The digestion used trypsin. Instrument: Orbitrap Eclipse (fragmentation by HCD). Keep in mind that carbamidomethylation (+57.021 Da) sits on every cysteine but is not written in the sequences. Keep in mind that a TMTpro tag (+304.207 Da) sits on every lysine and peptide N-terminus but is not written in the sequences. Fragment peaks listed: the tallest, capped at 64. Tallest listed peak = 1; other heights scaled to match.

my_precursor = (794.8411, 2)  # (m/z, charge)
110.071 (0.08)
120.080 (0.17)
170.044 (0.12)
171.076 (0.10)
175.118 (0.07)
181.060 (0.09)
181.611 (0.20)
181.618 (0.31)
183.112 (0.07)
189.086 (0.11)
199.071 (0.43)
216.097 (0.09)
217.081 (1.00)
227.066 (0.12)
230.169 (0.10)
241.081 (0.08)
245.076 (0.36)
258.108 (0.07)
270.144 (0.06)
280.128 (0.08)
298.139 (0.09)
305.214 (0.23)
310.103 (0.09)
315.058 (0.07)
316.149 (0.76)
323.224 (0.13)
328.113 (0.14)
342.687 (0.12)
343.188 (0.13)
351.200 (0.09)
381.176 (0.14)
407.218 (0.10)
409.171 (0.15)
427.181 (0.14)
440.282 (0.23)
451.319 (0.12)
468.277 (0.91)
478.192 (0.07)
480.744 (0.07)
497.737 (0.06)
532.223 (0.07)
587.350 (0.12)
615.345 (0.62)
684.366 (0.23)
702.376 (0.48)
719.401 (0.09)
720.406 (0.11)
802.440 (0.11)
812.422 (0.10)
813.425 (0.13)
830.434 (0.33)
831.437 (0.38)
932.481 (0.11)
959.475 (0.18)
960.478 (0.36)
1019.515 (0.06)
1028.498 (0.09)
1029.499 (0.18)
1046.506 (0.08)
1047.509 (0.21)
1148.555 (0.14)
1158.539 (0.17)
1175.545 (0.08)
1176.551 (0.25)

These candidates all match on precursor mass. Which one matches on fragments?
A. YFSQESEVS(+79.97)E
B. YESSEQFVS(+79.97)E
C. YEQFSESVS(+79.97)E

Answer: A (YFSQESEVS(+79.97)E).

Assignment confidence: high
Peak labels: 315.06 is y2 +S(+79.97)E; 468.28 is b1 +Y; 615.35 is b2 +F; 702.38 is b3 +S; 830.43 is b4 +Q; 959.48 is b5 +E; 1046.51 is b6 +S; 1175.55 is b7 +E; 217.08 is y2-98; 316.15 is y3-98; 532.22 is y5-98; 684.37 is b3-18; 812.42 is b4-18; 1028.50 is b6-18; 440.28 is a1; 587.35 is a2; 802.44 is a4; 216.10 is int. SQ; 258.11 is int. QE; 120.08 is immonium F; 305.21 is cleaved tag